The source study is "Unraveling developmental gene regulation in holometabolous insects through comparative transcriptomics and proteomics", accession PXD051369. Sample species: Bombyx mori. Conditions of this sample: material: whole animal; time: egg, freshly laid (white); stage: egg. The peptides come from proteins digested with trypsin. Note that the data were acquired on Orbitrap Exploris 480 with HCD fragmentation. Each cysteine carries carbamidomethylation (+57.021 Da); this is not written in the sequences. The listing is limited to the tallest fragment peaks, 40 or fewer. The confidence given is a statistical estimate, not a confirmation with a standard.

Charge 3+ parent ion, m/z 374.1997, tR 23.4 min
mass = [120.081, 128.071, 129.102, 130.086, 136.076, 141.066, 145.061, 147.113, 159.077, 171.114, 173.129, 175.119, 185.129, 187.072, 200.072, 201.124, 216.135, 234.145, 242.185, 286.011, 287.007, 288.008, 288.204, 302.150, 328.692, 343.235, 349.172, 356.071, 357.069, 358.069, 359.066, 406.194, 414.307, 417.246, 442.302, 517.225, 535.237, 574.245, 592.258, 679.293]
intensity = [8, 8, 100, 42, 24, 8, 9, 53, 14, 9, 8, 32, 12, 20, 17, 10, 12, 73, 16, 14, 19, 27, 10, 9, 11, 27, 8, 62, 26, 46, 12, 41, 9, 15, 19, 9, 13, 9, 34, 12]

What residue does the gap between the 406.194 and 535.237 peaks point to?
Observed difference: 129.043. Matching residue: glutamate (E). Residue mass: 129.043.

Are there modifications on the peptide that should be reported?
No, nothing to report.

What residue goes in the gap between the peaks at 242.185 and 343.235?
Here the gap is 101.050, a match for threonine (T) with its residue mass of 101.048.

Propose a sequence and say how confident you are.
#1 KLTVSGEGDSK, probability 99%

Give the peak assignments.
[(129.102, "y_1-H2O"), (130.086, "y_1-NH3"), (145.061, "internal SG"), (147.113, "y_1"), (159.077, "internal GE-CO"), (173.129, "internal TV-CO"), (187.072, "internal GE"), (201.124, "internal TV"), (216.135, "y_2-H2O"), (234.145, "y_2"), (242.185, "b_2"), (343.235, "b_3"), (349.172, "y_3"), (406.194, "y_4"), (414.307, "a_4"), (442.302, "b_4"), (517.225, "y_5-H2O"), (535.237, "y_5"), (574.245, "y_6-H2O"), (592.258, "y_6"), (679.293, "y_7")]

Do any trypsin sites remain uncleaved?
1 (after K1).

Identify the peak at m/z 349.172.
The ion observed at m/z 349.172 is y_3. It represents the last 3 residues (DSK), charge 1+.

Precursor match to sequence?
Compared with the calculated m/z (374.1997), the error amounts to +0.1 ppm.